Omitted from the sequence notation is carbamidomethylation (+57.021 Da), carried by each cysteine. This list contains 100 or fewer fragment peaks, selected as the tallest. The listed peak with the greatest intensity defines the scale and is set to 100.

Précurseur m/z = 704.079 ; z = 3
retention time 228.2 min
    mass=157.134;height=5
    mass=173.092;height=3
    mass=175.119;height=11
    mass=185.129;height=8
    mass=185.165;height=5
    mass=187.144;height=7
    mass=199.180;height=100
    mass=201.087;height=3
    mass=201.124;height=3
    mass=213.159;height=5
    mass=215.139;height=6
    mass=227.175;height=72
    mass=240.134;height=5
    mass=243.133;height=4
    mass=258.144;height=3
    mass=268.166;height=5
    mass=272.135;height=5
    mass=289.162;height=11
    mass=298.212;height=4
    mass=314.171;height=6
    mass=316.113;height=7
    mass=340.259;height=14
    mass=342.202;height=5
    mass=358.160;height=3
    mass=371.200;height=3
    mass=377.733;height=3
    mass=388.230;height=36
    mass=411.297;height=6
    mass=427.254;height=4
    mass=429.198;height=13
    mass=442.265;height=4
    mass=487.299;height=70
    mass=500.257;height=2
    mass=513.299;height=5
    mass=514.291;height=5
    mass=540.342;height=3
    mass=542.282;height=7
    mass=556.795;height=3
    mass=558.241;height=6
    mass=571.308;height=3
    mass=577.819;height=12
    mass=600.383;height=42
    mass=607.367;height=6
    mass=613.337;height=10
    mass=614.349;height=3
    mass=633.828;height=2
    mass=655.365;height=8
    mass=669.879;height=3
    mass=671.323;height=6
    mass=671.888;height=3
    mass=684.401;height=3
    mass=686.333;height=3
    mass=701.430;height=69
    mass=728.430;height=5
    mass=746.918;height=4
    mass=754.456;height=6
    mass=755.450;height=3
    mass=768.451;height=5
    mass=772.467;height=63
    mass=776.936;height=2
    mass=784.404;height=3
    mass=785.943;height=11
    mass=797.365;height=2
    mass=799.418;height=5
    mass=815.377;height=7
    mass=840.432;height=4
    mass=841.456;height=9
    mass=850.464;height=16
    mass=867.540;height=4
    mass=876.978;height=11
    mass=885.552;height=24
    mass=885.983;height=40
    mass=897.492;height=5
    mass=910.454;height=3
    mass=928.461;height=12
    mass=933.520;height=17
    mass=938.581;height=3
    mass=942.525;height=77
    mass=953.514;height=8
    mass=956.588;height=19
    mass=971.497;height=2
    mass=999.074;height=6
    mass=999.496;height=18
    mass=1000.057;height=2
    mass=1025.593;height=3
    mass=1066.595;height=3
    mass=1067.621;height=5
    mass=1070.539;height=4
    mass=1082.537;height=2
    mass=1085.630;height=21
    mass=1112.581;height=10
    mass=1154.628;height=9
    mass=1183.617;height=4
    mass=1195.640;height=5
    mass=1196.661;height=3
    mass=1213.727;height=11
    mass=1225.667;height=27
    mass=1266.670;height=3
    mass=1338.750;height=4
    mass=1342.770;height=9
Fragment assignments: 157.134 [internal IA-CO], 173.092 [internal AT], 175.119 [y1], 185.129 [internal IA], 185.165 [internal LV-CO], 187.144 [internal TL-CO], 199.180 [a2], 201.087 [internal AE], 213.159 [internal LV], 215.139 [internal TL], 227.175 [b2], 240.134 [internal EK-H2O], 243.133 [internal IE], 258.144 [internal EK], 272.135 [y2-NH3], 289.162 [y2], 298.212 [internal IIA], 314.171 [internal IAE], 316.113 [internal AED], 340.259 [b3], 358.160 [internal EDI], 371.200 [y3-NH3], 377.733 [y7-H2O 2+], 388.230 [y3], 411.297 [b4], 427.254 [internal IIAE], 429.198 [internal IAED], 442.265 [internal KEAL], 487.299 [y4], 513.299 [b9 2+], 540.342 [b5], 577.819 [b10 2+], 600.383 [y5], 607.367 [y11 2+], 613.337 [b11 2+], 655.365 [b6], 669.879 [b12 2+], 671.888 [y12 2+], 684.401 [y6-NH3], 701.430 [y6], 728.430 [y13 2+], 746.918 [b14-H2O 2+], 754.456 [y7-H2O], 768.451 [b7], 772.467 [y7], 776.936 [y14-H2O 2+], 785.943 [y14 2+], 841.456 [y15-H2O 2+], 850.464 [y15 2+], 867.540 [y8-H2O], 876.978 [y16-H2O 2+], 885.552 [y8], 885.983 [y16 2+], 897.492 [b8], 933.520 [y17-H2O 2+], 938.581 [y9-H2O], 942.525 [y17 2+], 956.588 [y9], 999.074 [y18 2+], 1025.593 [b9], 1067.621 [y10-H2O], 1085.630 [y10], 1154.628 [b10], 1213.727 [y11], 1225.667 [b11], 1338.750 [b12], 1342.770 [y12]
Putative peptide: LIIAEDIEKEALATLVVNR
Probability correct: 0.99
Next best: nothing close
Mods: none
Formula: C94H164N24O30
Matched intensity: 86%
Backbone bonds with an ion: 18 of 18
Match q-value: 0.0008
Measured neutral mass: 2109.215 Da
Cleavage: one end was not made by the enzyme
Order taken from the database: none

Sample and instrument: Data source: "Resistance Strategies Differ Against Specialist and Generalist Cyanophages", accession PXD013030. Sample details: organism: Synechococcus; treatment: cyanophage infection. The digestion used trypsin. Instrument: Q Exactive (fragmentation by HCD).